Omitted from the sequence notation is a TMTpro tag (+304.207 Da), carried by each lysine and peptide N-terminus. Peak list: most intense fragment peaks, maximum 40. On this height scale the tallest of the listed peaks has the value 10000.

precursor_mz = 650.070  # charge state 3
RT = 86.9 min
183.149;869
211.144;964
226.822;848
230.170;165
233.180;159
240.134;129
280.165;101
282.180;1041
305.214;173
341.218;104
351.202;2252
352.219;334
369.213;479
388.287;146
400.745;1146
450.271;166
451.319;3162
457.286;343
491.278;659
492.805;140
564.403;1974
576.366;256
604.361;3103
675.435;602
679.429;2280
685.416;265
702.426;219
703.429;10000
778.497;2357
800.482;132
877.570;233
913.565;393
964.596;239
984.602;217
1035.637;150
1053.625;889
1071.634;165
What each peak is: 703.429 b4, 451.319 y1, 604.361 b3, 778.497 y4, 679.429 y3, 564.403 y2, 282.180 int PIA, 211.144 int PI, 1053.625 b8-H2O, 183.149 int PI-CO, 491.278 b2, 675.435 a4, 369.213 int PIAS, 913.565 b6, 685.416 b4-H2O, 576.366 a3, 964.596 y6, 877.570 y5, 984.602 b7, 305.214 cleaved tag, 1071.634 b8, 1035.637 y7, 800.482 b5
Call: GELVPIASVVDIK, probability 0.99
Mods: only the fixed ones
Formula: C77[13C]14H156N16[15N]4O25
Matched intensity: 83%
Backbone bonds with an ion: 11 of 12
Protein: Acriflavin resistance protein (acrF, Q6MPG6)
Position in protein: 788-800
Residues whose order the peaks leave open: G1-E2

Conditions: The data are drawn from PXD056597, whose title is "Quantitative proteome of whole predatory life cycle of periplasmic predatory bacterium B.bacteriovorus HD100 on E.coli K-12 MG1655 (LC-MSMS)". Sample from Bdellovibrio bacteriovorus HD100. Experimental condition: strain: HD100 and K-12 MG1655; material: cell pellet; genotype: wild type; medium: Ca/HEPES buffer. The proteins underwent trypsin digestion. Recorded on Orbitrap Fusion Lumos.